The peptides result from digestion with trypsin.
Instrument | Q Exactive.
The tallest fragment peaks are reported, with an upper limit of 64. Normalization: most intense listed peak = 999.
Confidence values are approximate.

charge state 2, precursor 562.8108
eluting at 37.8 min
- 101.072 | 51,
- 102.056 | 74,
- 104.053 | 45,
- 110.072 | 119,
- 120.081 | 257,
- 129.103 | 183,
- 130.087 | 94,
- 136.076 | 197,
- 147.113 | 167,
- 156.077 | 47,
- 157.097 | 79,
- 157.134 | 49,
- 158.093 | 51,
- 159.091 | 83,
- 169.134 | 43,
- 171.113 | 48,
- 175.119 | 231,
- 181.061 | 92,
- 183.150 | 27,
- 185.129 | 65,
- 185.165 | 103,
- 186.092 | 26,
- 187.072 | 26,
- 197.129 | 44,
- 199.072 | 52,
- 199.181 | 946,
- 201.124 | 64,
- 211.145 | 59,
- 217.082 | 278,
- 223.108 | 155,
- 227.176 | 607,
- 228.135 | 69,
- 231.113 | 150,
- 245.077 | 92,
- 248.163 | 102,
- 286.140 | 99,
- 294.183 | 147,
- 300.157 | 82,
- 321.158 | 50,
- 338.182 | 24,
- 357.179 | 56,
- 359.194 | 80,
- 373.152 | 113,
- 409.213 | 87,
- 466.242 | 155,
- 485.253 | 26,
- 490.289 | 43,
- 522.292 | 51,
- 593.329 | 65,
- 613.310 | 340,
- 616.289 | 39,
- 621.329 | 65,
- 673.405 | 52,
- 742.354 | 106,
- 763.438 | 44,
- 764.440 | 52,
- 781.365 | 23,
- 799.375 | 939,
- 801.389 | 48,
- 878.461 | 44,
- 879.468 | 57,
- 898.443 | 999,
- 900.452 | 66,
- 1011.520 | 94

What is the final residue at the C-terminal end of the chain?
R, arginine.

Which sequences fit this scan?
LLVGEFGAYR (confident)

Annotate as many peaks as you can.
Imm-E 102.056
Imm-F 120.081
int(VG-CO) 129.103
Imm-Y 136.076
int(VG) 157.097
y(1)-NH3 158.093
y(1) 175.119
int(GE) 187.072
a(2) 199.181
b(2) 227.176
int(VGE) 286.140
y(2)-NH3 321.158
y(2) 338.182
y(4) 466.242
y(5) 613.310
y(6) 742.354
y(7)-H2O 781.365
y(7) 799.375
y(8) 898.443
y(9) 1011.520

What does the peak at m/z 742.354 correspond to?
The ion at m/z 742.354 is y(6), corresponding to the last 6 residues (EFGAYR), charge 1+.